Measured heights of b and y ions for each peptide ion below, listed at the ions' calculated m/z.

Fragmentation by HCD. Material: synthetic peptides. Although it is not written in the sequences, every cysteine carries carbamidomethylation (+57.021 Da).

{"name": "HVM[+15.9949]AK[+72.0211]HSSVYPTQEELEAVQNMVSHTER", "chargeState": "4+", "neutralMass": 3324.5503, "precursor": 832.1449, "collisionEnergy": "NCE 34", "mz_values": [175.119, 237.135, 304.162, 315.154, 364.688, 396.695, 405.209, 440.211, 455.207, 483.727, 487.230, 533.261, 542.268, 551.259, 600.793, 604.946, 614.793, 629.300, 636.312, 655.323, 700.000, 700.833, 713.843, 728.369, 777.872, 792.382, 842.393, 859.409, 879.414, 886.418, 906.915, 950.447, 963.457, 966.446, 973.452, 974.457, 1000.971, 1027.978, 1030.482, 1049.497, 1063.497, 1063.504, 1065.515, 1101.511, 1131.029, 1180.563, 1200.579, 1228.578, 1271.616, 1400.659, 1513.743], "intensity_values": [47.1, 36.5, 12.8, 6.1, 5.2, 32.7, 22.7, 34.3, 5.4, 53.6, 5.8, 46.2, 34.2, 11.9, 21.9, 5.7, 52.3, 97.8, 6.1, 26.3, 8.6, 9.9, 20.9, 57.9, 16.4, 17.7, 29.3, 37.8, 16.3, 6.2, 48.4, 19.7, 14.0, 7.6, 76.7, 40.6, 12.9, 12.2, 7.3, 36.8, 20.1, 20.1, 40.1, 100.0, 15.1, 9.0, 46.7, 52.6, 49.6, 33.4, 16.0], "annotation": ["y1", "b2", "y2", "y5++", "y6++", "b6++", "y3", "b7++", "b4", "b8++", "y8++", "b9++", "y4", "y9++", "y10++", "b15+++", "b10++", "y5", "y11++", "b5", "y18+++", "y12++", "b12++", "y6", "b13++", "b6", "b14++", "y7", "b7", "y15++", "b15++", "y16++", "b16++", "b8", "y8", "b25+++", "y17++", "b17++", "y26+++", "y18++", "b18++", "y27+++", "b9", "y9", "y19++", "y20++", "y10", "b10", "y11", "y12", "y13"]}

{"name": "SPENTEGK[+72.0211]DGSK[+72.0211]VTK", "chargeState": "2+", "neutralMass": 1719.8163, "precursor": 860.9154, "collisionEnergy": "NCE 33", "mz_values": [147.113, 185.092, 248.160, 314.135, 347.229, 428.178, 529.225, 544.231, 547.345, 634.377, 658.268, 691.398, 787.863, 806.425, 817.399, 915.405, 1006.542, 1030.432, 1063.563, 1192.606, 1293.653, 1374.602, 1407.696, 1473.670, 1536.739], "intensity_values": [29.7, 46.1, 54.1, 40.3, 29.2, 24.4, 17.0, 2.5, 17.2, 9.7, 6.6, 66.9, 2.7, 64.6, 37.6, 3.4, 20.3, 7.2, 100.0, 61.0, 46.8, 3.7, 41.8, 4.6, 21.2], "annotation": ["y1", "b2", "y2", "b3", "y3", "b4", "b5", "b10++", "y4", "y5", "b6", "y6", "b14++", "y7", "y14++", "b8", "y8", "b9", "y9", "y10", "y11", "b12", "y12", "b13", "y13"]}

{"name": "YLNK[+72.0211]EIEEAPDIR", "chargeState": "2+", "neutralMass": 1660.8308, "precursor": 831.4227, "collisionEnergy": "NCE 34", "mz_values": [175.119, 277.155, 288.203, 391.198, 500.283, 571.320, 591.314, 700.362, 720.356, 829.405, 942.489, 1071.532, 1271.648, 1385.691], "intensity_values": [76.1, 19.9, 100.0, 10.3, 25.0, 28.1, 6.2, 17.6, 6.8, 40.7, 42.5, 37.7, 16.1, 19.7], "annotation": ["y1", "b2", "y2", "b3", "y4", "y5", "b4", "y6", "b5", "y7", "y8", "y9", "y10", "y11"]}

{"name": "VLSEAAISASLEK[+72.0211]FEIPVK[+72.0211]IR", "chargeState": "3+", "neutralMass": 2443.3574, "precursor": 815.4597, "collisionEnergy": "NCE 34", "mz_values": [175.119, 213.160, 288.203, 300.192, 342.724, 488.319, 571.309, 684.440, 797.524, 842.462, 926.567, 929.494, 929.496, 1073.635, 1515.878, 1602.910], "intensity_values": [36.8, 10.0, 6.4, 100.0, 8.3, 7.4, 9.2, 79.7, 8.8, 5.8, 27.4, 10.4, 10.4, 32.5, 38.9, 22.9], "annotation": ["y1", "b2", "y2", "b3", "y5++", "y3", "b6", "y5", "y6", "b9", "y7", "b10", "b17++", "y8", "y11", "y12"]}

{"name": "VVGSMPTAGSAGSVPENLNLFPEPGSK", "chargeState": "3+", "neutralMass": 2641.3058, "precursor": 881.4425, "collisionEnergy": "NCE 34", "mz_values": [147.113, 199.144, 234.145, 256.166, 291.166, 343.198, 388.219, 474.238, 517.262, 614.314, 721.370, 743.376, 761.383, 874.467, 887.429, 950.476, 988.510, 1015.488, 1201.588, 1215.637, 1441.732], "intensity_values": [21.1, 10.1, 7.0, 8.1, 5.5, 14.3, 100.0, 5.5, 5.1, 75.3, 7.4, 6.5, 41.4, 14.1, 6.7, 12.3, 24.4, 9.1, 7.3, 26.9, 26.3], "annotation": ["y1", "b2", "y2", "b3", "y3", "b4", "y4", "b5", "y5", "y6", "y13++", "b8", "y7", "y8", "b10", "y19++", "y9", "b12", "b14", "y11", "y13"]}

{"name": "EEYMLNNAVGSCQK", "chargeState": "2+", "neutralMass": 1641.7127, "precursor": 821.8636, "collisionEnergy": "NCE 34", "mz_values": [147.113, 259.092, 275.171, 422.156, 435.202, 522.234, 579.255, 678.324, 749.361, 863.404, 977.447, 1090.531], "intensity_values": [70.0, 83.4, 14.9, 32.3, 30.3, 23.6, 100.0, 38.3, 19.6, 20.4, 32.4, 14.1], "annotation": ["y1", "b2", "y2", "b3", "y3", "y4", "y5", "y6", "y7", "y8", "y9", "y10"]}

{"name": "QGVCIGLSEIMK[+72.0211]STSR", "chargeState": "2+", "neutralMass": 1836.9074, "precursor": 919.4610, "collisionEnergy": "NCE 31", "mz_values": [175.119, 186.087, 262.151, 285.156, 363.199, 450.231, 615.292, 650.347, 697.371, 728.376, 781.387, 788.889, 894.471, 1023.514, 1110.546, 1223.630, 1280.651, 1393.736, 1553.766], "intensity_values": [75.8, 60.3, 28.6, 100.0, 11.8, 85.9, 8.0, 32.2, 2.5, 11.9, 28.9, 2.4, 27.7, 23.5, 61.3, 26.3, 61.8, 24.3, 2.1], "annotation": ["y1", "b2", "y2", "b3", "y3", "y4", "b6", "y5", "y12++", "b7", "y6", "b14++", "y7", "y8", "y9", "y10", "y11", "y12", "y13"]}